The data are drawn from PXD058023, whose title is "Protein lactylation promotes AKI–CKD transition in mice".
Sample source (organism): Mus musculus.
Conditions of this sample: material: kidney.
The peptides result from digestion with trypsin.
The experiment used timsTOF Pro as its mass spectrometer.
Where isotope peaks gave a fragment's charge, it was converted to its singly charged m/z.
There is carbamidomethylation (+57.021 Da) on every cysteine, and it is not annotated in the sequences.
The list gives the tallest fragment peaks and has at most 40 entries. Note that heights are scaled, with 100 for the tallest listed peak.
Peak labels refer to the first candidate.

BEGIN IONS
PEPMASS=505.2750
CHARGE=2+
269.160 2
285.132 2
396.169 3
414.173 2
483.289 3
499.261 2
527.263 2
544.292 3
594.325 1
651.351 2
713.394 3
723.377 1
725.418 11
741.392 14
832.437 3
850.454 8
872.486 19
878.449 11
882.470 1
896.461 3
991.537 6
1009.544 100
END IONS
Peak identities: 269.160 = y_2; 483.289 = y_3; 725.418 = y_5; 872.486 = y_6; 285.132 = b_2; 414.173 = b_3; 527.263 = b_4; 741.392 = b_5; 878.449 = b_6; 396.169 = b_3-H2O; 723.377 = b_5-H2O; 713.394 = a_5; 850.454 = a_6; 1009.544 = parent; 594.325 = ELK[hydroxyisobutyryl]H internal
Proposed sequence: HFELK[hydroxyisobutyryl]HL
Confidence: fairly high
Elemental formula: C48H72N12O12; Monoisotopic mass: 1008.5393 Da; Explained intensity: 90%; Backbone bonds with an ion: 6 of 6; Protein: GTP:AMP phosphotransferase AK3, mitochondrial (Ak3, Q9WTP7); Species: Mus musculus; Peptide ends: one end was not made by the enzyme; Residues whose order the peaks leave open: none